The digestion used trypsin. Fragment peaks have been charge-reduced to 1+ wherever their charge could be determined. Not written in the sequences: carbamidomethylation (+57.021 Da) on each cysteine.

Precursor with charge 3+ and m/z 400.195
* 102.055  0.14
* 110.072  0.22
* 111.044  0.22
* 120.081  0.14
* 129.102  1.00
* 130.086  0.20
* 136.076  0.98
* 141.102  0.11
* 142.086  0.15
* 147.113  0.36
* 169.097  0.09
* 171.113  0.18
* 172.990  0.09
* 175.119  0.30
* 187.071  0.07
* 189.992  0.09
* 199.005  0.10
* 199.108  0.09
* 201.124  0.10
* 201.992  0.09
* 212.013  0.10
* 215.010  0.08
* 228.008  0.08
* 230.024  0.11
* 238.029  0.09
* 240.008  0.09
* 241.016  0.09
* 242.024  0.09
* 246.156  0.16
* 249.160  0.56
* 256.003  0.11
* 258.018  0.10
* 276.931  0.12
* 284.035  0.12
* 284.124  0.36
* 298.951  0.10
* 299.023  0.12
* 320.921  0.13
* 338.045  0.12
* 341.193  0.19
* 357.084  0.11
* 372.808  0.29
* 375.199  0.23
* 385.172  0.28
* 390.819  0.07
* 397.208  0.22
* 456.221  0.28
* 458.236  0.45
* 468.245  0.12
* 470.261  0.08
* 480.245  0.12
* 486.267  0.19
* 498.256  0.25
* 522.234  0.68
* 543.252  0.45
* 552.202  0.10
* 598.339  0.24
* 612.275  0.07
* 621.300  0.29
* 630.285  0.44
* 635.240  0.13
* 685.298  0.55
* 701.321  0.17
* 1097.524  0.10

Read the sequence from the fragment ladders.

The precursor appears at m/z 400.195 with charge 3+; its neutral mass is 1197.563 Da.

For the y series, read from the C-terminus and start from water plus a proton (19.018):
y1 147.113: +128.095 = K
y3 341.193: +194.080 = perhaps G + H (order unknown)
y4 456.221: +115.028 = a mass that would fit D
y5 543.252: +87.031 = S
y6 630.285: +87.033 = S
y7 701.321: +71.036 = A
y(n) 1097.524: +396.203 = a stretch of undetermined residues
Last y ion to MH+: 101.05 = T

The b ions, taken from the N-terminus, build up from a proton (1.007):
b2 199.108: +198.101 = perhaps P + T (order unknown)
b(n) 385.172: +186.064 = perhaps W, or A + D, or E + G (order unknown)
b(n) 498.256: +113.084 = L/I

From b 199.108, y 1097.524 and the neutral mass: 97.05 = P

Combined: TP[186.064]LASS[115.028][194.080]K. These steps give only the mass of each gap. Any L could be I.

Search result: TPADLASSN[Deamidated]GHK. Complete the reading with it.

186.064 Da is AD, whose residues add up to 186.064.
115.028 Da is N[Deamidated], whose residues add up to 115.027.
194.080 Da is GH, whose residues add up to 194.080.
Total: 1197.563 Da calculated, 1197.563 Da from the precursor.

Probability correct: 99%
Interpreted peaks: y(1)-H2O (129.102); y(5) (543.252); y(6) (630.285); y(1) (147.113); int(PAD) (284.124); y(4) (456.221); b(4) (385.172); b(5) (498.256); int(PADL) (397.208); imm H (110.072); y(1)-NH3 (130.086); y(3) (341.193); a(2) (171.113); y(7) (701.321); int(PADLA) (468.245); b(5)-H2O (480.245); y(11) (1097.524); b(2) (199.108); a(5) (470.261); y(6)-H2O (612.275)